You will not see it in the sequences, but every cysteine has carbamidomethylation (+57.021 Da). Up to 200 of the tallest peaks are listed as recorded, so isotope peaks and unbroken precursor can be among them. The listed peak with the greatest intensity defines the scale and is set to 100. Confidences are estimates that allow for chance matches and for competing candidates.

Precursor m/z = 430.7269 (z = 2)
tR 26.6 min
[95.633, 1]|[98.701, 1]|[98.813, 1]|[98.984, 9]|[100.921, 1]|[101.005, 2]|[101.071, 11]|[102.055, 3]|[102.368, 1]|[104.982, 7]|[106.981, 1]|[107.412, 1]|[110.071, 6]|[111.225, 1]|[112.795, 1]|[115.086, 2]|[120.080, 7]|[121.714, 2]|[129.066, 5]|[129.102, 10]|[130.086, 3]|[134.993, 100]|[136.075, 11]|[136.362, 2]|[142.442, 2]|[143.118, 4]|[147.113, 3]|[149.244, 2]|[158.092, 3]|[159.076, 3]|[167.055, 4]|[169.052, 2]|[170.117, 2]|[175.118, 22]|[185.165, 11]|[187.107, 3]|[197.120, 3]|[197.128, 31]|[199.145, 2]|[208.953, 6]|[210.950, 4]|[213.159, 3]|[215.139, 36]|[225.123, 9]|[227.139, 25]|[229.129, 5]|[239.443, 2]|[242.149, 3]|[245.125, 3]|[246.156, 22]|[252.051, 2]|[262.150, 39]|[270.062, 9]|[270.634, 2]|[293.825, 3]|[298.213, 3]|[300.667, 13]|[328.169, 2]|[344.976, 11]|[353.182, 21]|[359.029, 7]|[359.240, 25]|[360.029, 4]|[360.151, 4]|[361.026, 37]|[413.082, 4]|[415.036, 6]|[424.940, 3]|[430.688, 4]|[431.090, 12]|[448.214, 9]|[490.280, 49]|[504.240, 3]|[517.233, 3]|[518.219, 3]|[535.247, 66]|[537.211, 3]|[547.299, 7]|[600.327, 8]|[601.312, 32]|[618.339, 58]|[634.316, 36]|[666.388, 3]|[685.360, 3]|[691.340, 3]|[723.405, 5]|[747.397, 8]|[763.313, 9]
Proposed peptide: (+42.01)-ALVSADSR
Assignment confidence: 99%
Modified residues: acetylation on the N-terminus
Elemental formula: C35H61N11O14
Precursor mass error: -0.8 ppm
Matched intensity: 25%
Bond coverage: 6 of 7
From protein: SAGA-associated factor 29 (SGF29, Q96ES7)
Protein positions: 2-9
Organism: Homo sapiens
Neutral mass: 859.439 Da
Fragment assignments:
175.118	y1
262.150	y2
448.214	y4
535.247	y5
634.316	y6
747.397	y7
227.139	b2
158.092	y1-NH3
245.125	y2-NH3
360.151	y3-NH3
517.233	y5-H2O
518.219	y5-NH3
199.145	a2
298.213	a3

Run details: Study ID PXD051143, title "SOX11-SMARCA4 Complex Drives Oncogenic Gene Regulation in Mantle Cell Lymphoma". The specimen is from Homo sapiens. Experimental condition: strain: JVM2; material: nuclear protein extract; genotype: BioID2-SOX11 fusion; treatment: doxycycline 0.1 ug/mL and biotin 50 uM; time: 24 h; extract: streptavidin pull-down of biotinylated proteins. Proteins were proteolysed with trypsin. MS2 spectra: HCD, acquired on Orbitrap Fusion Lumos.